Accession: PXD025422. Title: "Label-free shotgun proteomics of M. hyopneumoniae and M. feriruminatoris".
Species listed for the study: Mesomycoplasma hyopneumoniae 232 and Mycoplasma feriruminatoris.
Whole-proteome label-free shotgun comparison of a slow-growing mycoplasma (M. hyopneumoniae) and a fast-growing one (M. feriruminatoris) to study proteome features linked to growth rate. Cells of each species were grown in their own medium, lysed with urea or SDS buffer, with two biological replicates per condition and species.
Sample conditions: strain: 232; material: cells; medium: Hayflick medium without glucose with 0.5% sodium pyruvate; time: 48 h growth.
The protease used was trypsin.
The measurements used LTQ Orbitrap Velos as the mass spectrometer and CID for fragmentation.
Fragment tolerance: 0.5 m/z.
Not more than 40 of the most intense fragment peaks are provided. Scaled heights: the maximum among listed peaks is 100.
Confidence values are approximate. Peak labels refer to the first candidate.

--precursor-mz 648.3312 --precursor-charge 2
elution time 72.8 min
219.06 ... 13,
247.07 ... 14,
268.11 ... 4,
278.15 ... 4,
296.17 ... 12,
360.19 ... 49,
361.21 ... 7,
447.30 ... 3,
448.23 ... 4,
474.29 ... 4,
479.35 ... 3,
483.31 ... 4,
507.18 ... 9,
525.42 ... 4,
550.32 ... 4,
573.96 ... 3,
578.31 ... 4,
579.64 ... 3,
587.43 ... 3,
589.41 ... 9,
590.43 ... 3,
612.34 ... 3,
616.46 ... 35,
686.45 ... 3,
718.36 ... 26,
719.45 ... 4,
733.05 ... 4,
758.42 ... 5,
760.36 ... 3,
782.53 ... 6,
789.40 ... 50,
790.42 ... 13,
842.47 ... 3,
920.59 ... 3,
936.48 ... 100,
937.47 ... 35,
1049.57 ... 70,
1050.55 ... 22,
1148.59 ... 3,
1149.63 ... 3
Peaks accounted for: a2 (219.06) | b2 (247.07) | b3 (360.19) | b3 isotope (361.21) | y4 (474.29) | a4 (479.35) | b4 (507.18) | y9++ (525.42) | a5 (550.32) | b5 (578.31) | y5 (589.41) | y5 isotope (590.43) | y6 (718.36) | y6 isotope (719.45) | y7 (789.40) | y7 isotope (790.42) | y8 (936.48) | y9 (1049.57) | y10 (1148.59) | b10 (1149.63)
Peptide candidates:
1) M(ox)VIFAEDDLVK (prob. 99%)
Protein: ABC transporter ATP binding protein (mhp171, Q601N1)
Protein positions: 350-360
Measured neutral mass: 1294.648 Da
Residues the ladder does not order: D8-V10